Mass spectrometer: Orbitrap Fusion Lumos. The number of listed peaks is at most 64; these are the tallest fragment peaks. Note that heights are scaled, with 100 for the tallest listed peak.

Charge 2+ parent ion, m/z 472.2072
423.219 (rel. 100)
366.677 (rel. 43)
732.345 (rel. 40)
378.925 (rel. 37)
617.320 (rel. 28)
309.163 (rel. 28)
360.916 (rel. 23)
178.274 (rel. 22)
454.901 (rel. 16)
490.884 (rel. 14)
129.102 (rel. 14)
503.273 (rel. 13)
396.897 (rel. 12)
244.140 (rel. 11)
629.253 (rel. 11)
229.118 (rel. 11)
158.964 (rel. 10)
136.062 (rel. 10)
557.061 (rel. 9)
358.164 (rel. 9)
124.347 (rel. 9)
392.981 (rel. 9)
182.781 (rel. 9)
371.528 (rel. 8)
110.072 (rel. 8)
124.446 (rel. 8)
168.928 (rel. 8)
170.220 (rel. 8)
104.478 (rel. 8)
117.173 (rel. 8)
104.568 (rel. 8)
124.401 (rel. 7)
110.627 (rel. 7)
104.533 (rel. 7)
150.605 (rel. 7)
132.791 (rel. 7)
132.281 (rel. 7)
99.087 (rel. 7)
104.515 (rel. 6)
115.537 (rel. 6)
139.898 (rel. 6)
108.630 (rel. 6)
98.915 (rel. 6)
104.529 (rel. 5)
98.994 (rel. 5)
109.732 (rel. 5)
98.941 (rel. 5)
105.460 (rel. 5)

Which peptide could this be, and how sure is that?
IDNMKS(ph)R - 99%

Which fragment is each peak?
229.118 is b2; 244.140 is y2-H3PO4; 309.163 is y5-H3PO4^2; 358.164 is y5^2; 366.677 is y6-H3PO4^2; 423.219 is precursor-H3PO4^2; 503.273 is y4-H3PO4; 617.320 is y5-H3PO4; 732.345 is y6-H3PO4

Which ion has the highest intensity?
Assignment for m/z 423.219: precursor-H3PO4^2, i.e. the whole peptide after loss of phosphoric acid.

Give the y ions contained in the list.
y5.

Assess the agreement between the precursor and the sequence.
Using the theoretical m/z of 472.2070, one obtains an error of +0.5 ppm.

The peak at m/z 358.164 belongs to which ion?
That peak, m/z 358.164, is y5^2: the last 5 residues (NMKSR), charge 2+.